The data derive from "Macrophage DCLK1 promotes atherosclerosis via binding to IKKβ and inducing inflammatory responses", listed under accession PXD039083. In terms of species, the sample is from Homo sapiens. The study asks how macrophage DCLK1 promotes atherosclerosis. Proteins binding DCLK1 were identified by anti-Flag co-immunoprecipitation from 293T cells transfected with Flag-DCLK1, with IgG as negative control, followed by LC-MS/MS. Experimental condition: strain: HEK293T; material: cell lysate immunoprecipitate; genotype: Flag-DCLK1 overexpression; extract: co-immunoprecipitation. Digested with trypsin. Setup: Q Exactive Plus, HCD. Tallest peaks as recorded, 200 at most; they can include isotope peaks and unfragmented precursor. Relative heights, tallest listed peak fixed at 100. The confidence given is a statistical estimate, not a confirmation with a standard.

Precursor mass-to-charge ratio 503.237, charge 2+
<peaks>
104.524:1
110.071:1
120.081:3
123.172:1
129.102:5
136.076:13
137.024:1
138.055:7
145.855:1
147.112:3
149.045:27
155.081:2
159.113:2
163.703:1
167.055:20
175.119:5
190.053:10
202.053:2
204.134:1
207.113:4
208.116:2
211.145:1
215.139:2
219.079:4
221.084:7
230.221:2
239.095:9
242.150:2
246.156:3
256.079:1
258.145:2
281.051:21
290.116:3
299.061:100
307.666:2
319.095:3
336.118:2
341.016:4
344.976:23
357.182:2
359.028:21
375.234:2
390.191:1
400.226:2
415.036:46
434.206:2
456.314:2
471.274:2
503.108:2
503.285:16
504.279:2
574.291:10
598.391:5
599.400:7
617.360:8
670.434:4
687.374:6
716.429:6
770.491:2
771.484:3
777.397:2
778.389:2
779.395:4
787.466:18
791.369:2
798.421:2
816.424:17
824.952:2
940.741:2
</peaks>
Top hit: [Acetyl]-M[Oxidation]ELAQEAR
Match probability: 0.90
Mods: acetylation on the N-terminus and oxidation on M1
Chemical formula: C40H68N12O16S
Protein match: HAUS augmin-like complex subunit 5 (HAUS5, O94927)
Order not shown by the fragments: A4-E6
Marked peaks:
y1 175.119
b1 190.053
y2 246.156
b2 319.095
y3-H2O 357.182
y5 574.291
y6 687.374
y7 816.424